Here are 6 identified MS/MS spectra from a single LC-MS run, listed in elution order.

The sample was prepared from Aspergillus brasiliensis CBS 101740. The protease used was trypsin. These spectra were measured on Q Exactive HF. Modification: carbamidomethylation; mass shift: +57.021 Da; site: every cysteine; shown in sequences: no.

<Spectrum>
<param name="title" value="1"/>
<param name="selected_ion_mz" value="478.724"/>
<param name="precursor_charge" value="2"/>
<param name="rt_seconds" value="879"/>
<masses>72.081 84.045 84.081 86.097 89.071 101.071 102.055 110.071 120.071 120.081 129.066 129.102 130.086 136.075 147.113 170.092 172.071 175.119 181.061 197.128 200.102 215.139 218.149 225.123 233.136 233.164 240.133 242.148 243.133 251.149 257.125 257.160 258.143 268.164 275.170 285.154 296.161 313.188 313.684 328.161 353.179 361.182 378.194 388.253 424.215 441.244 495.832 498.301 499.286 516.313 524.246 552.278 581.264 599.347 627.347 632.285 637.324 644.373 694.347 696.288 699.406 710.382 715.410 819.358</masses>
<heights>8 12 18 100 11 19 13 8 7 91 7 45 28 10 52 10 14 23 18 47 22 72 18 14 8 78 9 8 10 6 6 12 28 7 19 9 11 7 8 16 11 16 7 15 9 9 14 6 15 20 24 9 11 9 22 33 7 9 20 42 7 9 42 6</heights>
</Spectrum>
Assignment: FISEM(ox)DAK
How sure: 0.90
Calculated monoisotopic mass: 955.4321 Da; From protein: ATP citrate synthase (ASPBRDRAFT_113999, A0A1L9V0K1)
Marked peaks:
Imm-E-18: 84.045
Imm-K-17: 84.081
Imm-L/I: 86.097
Imm-E: 102.055
Imm-F: 120.081
y1-18: 129.102
y1-17: 130.086
y1: 147.113
y2: 218.149
a2: 233.164
y6-64: 632.285
y6: 696.288

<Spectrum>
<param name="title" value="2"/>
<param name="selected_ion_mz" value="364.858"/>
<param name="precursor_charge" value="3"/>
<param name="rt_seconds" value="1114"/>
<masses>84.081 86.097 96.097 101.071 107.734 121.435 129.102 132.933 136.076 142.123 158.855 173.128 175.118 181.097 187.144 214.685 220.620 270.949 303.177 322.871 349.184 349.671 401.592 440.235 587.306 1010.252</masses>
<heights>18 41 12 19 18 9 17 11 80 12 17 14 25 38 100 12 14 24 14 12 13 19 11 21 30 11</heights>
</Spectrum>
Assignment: TLYQFHQR
How sure: 0.98
Calculated monoisotopic mass: 1091.5512 Da; From protein: Leukotriene A(4) hydrolase (ASPBRDRAFT_200201, A0A1L9U763)
Marked peaks:
Imm-L/I: 86.097
Imm-Q: 101.071
Imm-Y: 136.076
y1: 175.118
a2: 187.144
y3^2: 220.620
y2: 303.177
y5-17^2: 349.671
y3: 440.235
y4: 587.306

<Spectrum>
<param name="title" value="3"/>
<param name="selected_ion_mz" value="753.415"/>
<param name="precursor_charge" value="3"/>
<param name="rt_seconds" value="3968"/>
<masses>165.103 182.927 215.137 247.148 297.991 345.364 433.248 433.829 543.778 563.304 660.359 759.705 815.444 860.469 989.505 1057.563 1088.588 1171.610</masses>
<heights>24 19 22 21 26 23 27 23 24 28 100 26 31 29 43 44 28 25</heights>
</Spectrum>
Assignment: LYRPWVGGQIVESIPSSIEK
How sure: 0.90
Calculated monoisotopic mass: 2257.2107 Da; From protein: Sulfite reductase [NADPH] subunit beta (ASPBRDRAFT_78793, A0A1L9U588)
Marked peaks:
b3: 433.248
y5: 563.304
y6: 660.359
b6: 815.444
y8: 860.469
y9: 989.505
b9: 1057.563
y10: 1088.588

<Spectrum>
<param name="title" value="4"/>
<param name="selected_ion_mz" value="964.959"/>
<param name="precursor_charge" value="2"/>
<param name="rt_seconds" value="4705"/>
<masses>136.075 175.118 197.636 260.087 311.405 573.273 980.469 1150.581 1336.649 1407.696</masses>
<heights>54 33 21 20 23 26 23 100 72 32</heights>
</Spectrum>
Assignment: SGDVYAWGLNSFGETGIR
How sure: 0.90
Calculated monoisotopic mass: 1927.9064 Da; From protein: RCC1-like domain-containing protein (ASPBRDRAFT_112243, A0A1L9UYM6)
Marked peaks:
Imm-Y: 136.075
y1: 175.118
b3: 260.087
y9: 980.469
y11: 1150.581
y12: 1336.649
y13: 1407.696

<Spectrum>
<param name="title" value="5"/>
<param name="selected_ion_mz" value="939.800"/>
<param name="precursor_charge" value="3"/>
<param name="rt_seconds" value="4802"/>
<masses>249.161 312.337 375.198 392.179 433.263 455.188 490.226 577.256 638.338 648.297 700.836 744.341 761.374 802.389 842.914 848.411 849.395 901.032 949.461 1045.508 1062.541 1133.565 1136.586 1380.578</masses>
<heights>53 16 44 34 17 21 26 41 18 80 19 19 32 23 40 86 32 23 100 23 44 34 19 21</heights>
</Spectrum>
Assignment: LYDVDQVLHTTDVNAALTSIASDGNGK
How sure: 0.90
Calculated monoisotopic mass: 2816.3828 Da; From protein: Probable Xaa-Pro aminopeptidase PEPP (ASPBRDRAFT_135871, A0A1L9U7G4)
Marked peaks:
a2: 249.161
y4: 375.198
b3: 392.179
int HTTD: 455.188
y5: 490.226
y6: 577.256
y7: 648.297
b12^2: 700.836
y8-17: 744.341
y8: 761.374
b15^2: 842.914
y9: 848.411
y10: 949.461
y11-17: 1045.508
y11: 1062.541
y12: 1133.565

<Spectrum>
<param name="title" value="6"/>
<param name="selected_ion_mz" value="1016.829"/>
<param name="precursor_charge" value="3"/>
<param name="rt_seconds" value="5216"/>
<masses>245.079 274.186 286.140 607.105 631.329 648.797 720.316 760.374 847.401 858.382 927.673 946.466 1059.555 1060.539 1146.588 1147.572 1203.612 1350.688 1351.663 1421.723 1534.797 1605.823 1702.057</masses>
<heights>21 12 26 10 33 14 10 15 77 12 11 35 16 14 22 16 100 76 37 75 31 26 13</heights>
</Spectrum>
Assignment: AVDEGQGIDWATAEALAFGSLVSEGYHVR
How sure: 0.90
Calculated monoisotopic mass: 3047.4625 Da; From protein: 2-oxoglutarate dehydrogenase, mitochondrial (ASPBRDRAFT_43970, A0A1L9UH99)
Marked peaks:
y2: 274.186
b3: 286.140
y5: 631.329
y6: 760.374
y7: 847.401
y8: 946.466
y9: 1059.555
y10: 1146.588
y11: 1203.612
y12: 1350.688
y13: 1421.723
y14: 1534.797
y15: 1605.823